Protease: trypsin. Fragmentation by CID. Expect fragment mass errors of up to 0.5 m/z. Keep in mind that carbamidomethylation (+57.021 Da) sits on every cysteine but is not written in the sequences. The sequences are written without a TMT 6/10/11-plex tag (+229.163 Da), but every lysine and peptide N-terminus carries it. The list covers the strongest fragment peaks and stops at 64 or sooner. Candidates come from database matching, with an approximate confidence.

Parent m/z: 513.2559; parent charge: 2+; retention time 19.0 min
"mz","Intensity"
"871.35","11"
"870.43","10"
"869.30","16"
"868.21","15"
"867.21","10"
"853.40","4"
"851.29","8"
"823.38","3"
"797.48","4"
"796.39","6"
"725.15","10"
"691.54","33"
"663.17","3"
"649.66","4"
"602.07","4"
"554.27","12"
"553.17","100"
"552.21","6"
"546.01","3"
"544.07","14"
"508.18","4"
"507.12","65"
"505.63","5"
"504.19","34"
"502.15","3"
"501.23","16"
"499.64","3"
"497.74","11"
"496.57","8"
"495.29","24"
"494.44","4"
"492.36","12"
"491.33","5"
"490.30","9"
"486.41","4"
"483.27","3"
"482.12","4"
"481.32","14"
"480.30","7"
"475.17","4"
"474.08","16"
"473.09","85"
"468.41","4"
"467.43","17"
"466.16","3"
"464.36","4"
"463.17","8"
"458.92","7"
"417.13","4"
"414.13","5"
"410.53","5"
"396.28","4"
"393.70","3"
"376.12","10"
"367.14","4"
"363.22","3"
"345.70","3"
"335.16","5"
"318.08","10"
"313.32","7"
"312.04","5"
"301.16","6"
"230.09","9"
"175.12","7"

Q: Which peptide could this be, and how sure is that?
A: AGDAFCR
ID confidence: 0.95

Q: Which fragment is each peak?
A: y1 = 175.12; b1 = 301.16; y2-NH3 = 318.08; b3 = 473.09; b3 isotope = 474.08; y3 = 482.12; p-H2O^2+ = 504.19; b4 = 544.07; y4 = 553.17; y4 isotope = 554.27; y6 = 725.15; b6 = 851.29

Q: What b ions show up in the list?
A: b1, b3, b4 and b6.